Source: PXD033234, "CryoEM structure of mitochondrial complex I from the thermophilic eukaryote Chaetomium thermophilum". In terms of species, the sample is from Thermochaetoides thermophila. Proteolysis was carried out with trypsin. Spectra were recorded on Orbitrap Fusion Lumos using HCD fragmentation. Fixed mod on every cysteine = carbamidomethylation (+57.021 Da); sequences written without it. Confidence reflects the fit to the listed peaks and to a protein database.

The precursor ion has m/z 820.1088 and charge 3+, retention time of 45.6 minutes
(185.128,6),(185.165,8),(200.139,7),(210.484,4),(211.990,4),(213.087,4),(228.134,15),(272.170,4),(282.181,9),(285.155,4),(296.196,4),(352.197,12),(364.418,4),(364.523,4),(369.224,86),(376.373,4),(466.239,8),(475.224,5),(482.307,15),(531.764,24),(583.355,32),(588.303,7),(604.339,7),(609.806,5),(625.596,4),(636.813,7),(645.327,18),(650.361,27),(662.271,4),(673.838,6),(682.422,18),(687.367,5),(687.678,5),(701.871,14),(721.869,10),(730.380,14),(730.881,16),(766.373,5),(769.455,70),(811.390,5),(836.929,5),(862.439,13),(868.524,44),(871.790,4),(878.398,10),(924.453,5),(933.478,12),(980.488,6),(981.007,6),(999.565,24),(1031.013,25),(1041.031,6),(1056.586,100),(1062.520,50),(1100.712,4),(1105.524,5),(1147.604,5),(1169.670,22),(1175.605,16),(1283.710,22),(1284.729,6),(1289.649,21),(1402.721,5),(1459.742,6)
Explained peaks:
ion	m/z
y2 +PR	272.170
y3 +P	369.224
y4 +L	482.307
y5 +T	583.355
y6 +V	682.422
y7 +S	769.455
y8 +V	868.524
y9 +M	999.565
y10 +G	1056.586
y11 +L	1169.670
y12 +N	1283.710
b2 +LA	185.128
b3 +P	282.181
b6 +RPD	650.361
b8 +PD	862.439
b9 +A	933.478
b10 +E	1062.520
b10 2+	531.764
b11 +L	1175.605
b11 2+	588.303
b12 +N	1289.649
b12 2+	645.327
b13 +L	1402.721
b13 2+	701.871
b14 +G	1459.742
b14 2+	730.380
y3-NH3	352.197
b12-NH3 2+	636.813
b14-NH3 2+	721.869
b16-NH3 2+	836.929
b19-NH3 2+	980.488
a11	1147.604
internal LN-CO	200.139
internal PD	213.087
internal LN	228.134
internal NLG	285.155
internal PRPD	466.239
b14 2+ iso1	730.881
Candidate: LAPRPDPDAELNLGMVSVTLPPR
Est. probability: 99%
Modifications: none; Protein match: AAA+ ATPase domain-containing protein (CTHT_0001250, G0RZ07); Species: Chaetomium thermophilum; Observed mass: 2457.305 Da